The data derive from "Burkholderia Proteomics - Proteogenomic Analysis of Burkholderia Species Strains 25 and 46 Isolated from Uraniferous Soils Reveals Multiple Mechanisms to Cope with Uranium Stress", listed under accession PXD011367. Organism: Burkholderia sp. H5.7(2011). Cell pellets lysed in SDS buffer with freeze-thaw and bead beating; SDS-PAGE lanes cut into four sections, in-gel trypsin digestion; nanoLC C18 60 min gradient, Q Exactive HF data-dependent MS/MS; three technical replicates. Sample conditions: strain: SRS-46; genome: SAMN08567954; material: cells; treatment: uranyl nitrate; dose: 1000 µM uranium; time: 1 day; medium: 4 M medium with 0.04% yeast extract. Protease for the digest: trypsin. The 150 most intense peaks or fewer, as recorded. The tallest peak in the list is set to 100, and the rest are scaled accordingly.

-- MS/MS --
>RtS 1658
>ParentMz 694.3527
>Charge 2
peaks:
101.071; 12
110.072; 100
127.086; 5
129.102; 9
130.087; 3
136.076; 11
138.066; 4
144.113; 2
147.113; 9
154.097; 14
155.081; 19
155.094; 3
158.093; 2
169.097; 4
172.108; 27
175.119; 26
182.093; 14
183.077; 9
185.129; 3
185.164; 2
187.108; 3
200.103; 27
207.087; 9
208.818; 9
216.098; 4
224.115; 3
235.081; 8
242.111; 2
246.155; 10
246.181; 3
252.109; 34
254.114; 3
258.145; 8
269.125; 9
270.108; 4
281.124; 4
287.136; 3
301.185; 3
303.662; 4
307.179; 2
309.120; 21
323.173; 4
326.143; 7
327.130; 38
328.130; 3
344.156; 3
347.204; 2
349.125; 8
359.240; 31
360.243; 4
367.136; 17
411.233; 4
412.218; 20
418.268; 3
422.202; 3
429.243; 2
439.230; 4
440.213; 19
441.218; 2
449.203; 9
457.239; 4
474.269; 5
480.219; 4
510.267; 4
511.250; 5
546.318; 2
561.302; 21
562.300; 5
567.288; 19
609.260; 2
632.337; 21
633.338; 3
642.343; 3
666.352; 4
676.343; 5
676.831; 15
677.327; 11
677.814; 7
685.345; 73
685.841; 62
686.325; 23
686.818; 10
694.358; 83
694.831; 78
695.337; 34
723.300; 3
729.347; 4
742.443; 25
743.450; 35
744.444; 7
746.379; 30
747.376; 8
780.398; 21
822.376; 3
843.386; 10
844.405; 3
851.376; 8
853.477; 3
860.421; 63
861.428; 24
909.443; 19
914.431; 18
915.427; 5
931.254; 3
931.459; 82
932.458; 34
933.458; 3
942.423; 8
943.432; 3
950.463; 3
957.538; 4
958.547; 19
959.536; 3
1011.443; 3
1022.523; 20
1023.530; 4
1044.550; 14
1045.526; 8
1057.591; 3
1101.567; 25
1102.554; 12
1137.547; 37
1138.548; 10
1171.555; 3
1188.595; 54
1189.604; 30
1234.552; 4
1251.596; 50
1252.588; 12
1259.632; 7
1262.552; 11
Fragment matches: 101.071: a1, 158.093: y1-17, 172.108: a2, 175.119: y1, 182.093: b2-18, 183.077: b2-17, 185.129: internal-LA, 200.103: b2, 216.098: internal-ASG, 246.155: y2, 258.145: internal-SGL, 269.125: b3-18, 270.108: b3-17, 287.136: b3, 326.143: b4-18, 327.130: b4-17, 328.130: b4-17 13C, 344.156: b4, 359.240: y3, 360.243: y3 13C, 422.202: y8-17(2+), 429.243: a5, 439.230: b5-18, 440.213: b5-17, 441.218: b5-17 13C, 457.239: b5, 474.269: y4, 510.267: b6-18, 511.250: b6-17, 561.302: y5, 632.337: y6, 633.338: y6 13C, 685.345: parent-18(2+), 685.841: parent-18(2+) 13C, 729.347: y7-17, 746.379: y7, 747.376: y7 13C, 860.421: y8, 861.428: y8 13C, 914.431: b10, 915.427: b10 13C, 931.459: y9, 932.458: y9 13C, 933.458: y9 13C2, 1011.443: b11-18, 1044.550: y10, 1101.567: y11, 1188.595: y12, 1189.604: y12 13C, 1259.632: y13
Candidate: QASGLANNASDIAR
Certainty: near certain
Chemical formula: C55H94N20O22; Calculated monoisotopic mass: 1386.6852 Da; Error: +4.1 ppm; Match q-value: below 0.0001